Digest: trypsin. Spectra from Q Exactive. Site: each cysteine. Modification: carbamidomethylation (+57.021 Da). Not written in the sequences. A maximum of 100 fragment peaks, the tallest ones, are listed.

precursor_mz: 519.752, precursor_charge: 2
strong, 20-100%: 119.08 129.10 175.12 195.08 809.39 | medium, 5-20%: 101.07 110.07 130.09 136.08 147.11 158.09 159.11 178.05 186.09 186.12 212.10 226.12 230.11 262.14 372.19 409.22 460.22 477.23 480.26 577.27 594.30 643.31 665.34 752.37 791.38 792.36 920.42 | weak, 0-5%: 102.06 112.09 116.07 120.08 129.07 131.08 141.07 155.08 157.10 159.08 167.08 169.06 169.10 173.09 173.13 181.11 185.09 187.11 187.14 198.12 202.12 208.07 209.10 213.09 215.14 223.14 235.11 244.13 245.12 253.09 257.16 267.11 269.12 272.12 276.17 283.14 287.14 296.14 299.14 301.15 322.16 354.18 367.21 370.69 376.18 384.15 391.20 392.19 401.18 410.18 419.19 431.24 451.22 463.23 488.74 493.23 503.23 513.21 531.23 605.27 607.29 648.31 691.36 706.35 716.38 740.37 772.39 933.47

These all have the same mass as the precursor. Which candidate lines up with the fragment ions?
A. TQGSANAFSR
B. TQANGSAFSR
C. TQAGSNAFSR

A, i.e. TQGSANAFSR. Looking at matched b and y ions, we get 9 for A, 6 for B and 7 for C.

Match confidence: 99%
Peak identities: y(1) at 175.12 | y(3) at 409.22 | y(4) at 480.26 | y(5) at 594.30 | y(6) at 665.34 | y(7) at 752.37 | y(8) at 809.39 | b(2) at 230.11 | b(3) at 287.14 | y(1)-NH3 at 158.09 | y(2)-NH3 at 245.12 | y(3)-NH3 at 392.19 | y(4)-NH3 at 463.23 | y(5)-NH3 at 577.27 | y(6)-NH3 at 648.31 | y(8)-H2O at 791.38 | y(8)-NH3 at 792.36 | y(9)-NH3 at 920.42 | y(9)-H2O++ at 460.22 | b(2)-H2O at 212.10 | b(2)-NH3 at 213.09 | b(3)-H2O at 269.12 | a(2) at 202.12 | SA-CO internal at 131.08 | SA-H2O internal at 141.07 | SA internal at 159.08 | QG internal at 186.09 | FS internal at 235.11 | imm(Q) at 101.07 | imm(R-NH3) at 112.09 | imm(F) at 120.08